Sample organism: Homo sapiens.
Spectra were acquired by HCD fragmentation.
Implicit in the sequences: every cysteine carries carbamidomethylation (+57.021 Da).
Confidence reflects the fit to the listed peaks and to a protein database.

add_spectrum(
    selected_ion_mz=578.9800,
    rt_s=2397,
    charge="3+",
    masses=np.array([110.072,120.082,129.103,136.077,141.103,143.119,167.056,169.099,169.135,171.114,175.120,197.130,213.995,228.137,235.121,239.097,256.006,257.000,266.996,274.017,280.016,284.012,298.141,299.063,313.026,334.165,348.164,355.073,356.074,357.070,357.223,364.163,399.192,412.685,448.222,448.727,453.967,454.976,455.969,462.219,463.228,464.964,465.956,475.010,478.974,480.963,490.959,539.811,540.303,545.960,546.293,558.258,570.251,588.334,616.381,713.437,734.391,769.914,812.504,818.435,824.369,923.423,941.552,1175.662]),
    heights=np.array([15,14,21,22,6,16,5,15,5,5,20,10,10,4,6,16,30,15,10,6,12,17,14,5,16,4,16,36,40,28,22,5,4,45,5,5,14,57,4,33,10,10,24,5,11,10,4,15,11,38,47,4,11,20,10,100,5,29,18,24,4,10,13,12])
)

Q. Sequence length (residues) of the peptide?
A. 15 residues long.

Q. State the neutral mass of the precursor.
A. It comes to 1733.918 Da, via (m/z − 1.00728) × 3.

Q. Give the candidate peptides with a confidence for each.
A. VPAEYPHEVPQISIR - 0.99

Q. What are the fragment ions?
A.
y1	175.120
y5	616.381
y6	713.437
y6++	357.223
y7	812.504
y8	941.552
y9++	539.811
y10	1175.662
y10++	588.334
y12++	734.391
y13++	769.914
y14++	818.435
y14+++	545.960
b2	197.130
b8	923.423
b8++	462.219
a2	169.135
internal PAE	298.141
internal PHE	364.163
internal PAEYP	558.258
imm(H)	110.072
imm(Y)	136.077
y14+++ isotope	546.293